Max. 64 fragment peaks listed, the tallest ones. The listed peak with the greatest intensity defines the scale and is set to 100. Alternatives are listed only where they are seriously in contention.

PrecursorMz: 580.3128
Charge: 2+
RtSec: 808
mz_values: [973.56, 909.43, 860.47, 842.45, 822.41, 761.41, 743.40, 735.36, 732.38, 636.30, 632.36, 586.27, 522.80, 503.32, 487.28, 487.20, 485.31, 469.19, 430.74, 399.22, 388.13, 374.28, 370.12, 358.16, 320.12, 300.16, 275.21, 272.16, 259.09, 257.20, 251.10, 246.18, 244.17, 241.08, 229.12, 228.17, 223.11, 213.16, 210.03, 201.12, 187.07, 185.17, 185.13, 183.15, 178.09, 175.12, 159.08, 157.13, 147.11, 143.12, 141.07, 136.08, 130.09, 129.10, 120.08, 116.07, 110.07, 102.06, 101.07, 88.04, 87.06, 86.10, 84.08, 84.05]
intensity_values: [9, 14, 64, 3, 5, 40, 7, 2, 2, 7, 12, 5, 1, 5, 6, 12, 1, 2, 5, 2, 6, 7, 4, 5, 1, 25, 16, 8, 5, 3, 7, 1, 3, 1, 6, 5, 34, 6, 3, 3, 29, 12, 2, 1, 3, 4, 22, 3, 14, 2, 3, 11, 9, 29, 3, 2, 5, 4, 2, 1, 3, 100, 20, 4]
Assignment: DAIVEEEVKK - 99%
Modified residues: none
Molecular formula: C50H86N12O19
Theoretical neutral mass: 1158.6132 Da
Precursor error: -1.9 ppm
Share of listed intensity explained: 80%
Cleavages seen: 9 of 9
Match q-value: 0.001
Measured neutral mass: 1158.611 Da
Matched peaks: 84.05 immonium E-H2O, 84.08 immonium K-NH3, 86.10 immonium L/I, 88.04 a1, 102.06 immonium E, 129.10 y1-H2O, 130.09 y1-NH3, 147.11 y1, 157.13 internal AI-CO, 159.08 a2, 185.13 internal AI, 185.17 internal IV-CO, 187.07 b2, 201.12 internal VE-CO, 213.16 internal IV, 228.17 internal VK, 229.12 internal VE, 241.08 internal EE-H2O, 257.20 y2-H2O, 259.09 internal EE, 272.16 a3, 275.21 y2, 300.16 b3, 358.16 internal VEE, 370.12 internal EEE-H2O, 374.28 y3, 388.13 internal EEE, 399.22 b4, 430.74 y7++, 485.31 y4-H2O, 487.20 internal VEEE, 487.28 y8++, 503.32 y4, 522.80 y9++, 632.36 y5, 743.40 y6-H2O, 761.41 y6, 860.47 y7, 973.56 y8

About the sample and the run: Adult equine tapeworms were maintained in vitro and their secretome was fractionated by size exclusion chromatography into extracellular vesicles (EVs) and EV-depleted excretory-secretory products (ESP). Proteomics profiled whole EVs, trypsin-shaved EV surface proteins and EV-depleted ESP to identify putative immune modulators, searched against a new de novo transcriptome. Sample details: organism: Anoplocephala perfoliata; material: excretory-secretory products (culture supernatant of adult worms); medium: supplemented DMEM; time: 5 h in vitro maintenance. Digestion protease: trypsin. MS instrument: Q Exactive HF.